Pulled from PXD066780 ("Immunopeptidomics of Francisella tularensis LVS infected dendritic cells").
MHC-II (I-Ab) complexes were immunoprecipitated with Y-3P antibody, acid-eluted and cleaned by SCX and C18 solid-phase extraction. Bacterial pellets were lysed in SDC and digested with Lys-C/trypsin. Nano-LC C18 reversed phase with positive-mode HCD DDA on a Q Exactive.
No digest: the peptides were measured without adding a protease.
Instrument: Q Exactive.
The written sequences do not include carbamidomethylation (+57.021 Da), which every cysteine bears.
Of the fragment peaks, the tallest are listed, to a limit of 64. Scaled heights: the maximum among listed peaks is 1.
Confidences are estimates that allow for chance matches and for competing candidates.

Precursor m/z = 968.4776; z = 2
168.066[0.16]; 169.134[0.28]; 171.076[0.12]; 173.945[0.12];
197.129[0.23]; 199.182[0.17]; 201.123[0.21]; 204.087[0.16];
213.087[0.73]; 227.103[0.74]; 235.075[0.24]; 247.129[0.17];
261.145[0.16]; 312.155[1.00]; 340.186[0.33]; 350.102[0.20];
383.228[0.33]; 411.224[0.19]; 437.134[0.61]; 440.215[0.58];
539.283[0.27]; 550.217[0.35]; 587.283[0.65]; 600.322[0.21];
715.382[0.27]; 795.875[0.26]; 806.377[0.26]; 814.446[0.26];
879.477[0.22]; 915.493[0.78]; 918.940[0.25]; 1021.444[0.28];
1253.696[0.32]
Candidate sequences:
1. VPDVQFKTPQISM(+15.99)SDID (confidence 0.99)
Modifications: oxidation on M13
Formula: C84H134N20O30S
Monoisotopic mass: 1934.9295 Da
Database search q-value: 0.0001
Species: Mus musculus
Measured neutral mass: 1934.941 Da
Residues the ladder does not order: F6-K7, P9-I11, S12-D15, I16-D17
Assignments: y2 247.129 | y9 1021.444 | y16^2 918.940 | b2 197.129 | b3 312.155 | b4 411.224 | b5 539.283 | b7 814.446 | b8 915.493 | b11 1253.696 | a2 169.134 | a4 383.228 | internal M(+15.99)SD 350.102 | internal SM(+15.99)SD 437.134 | internal PDVQ 440.215 | internal PDVQF 587.283 | internal PDVQFK 715.382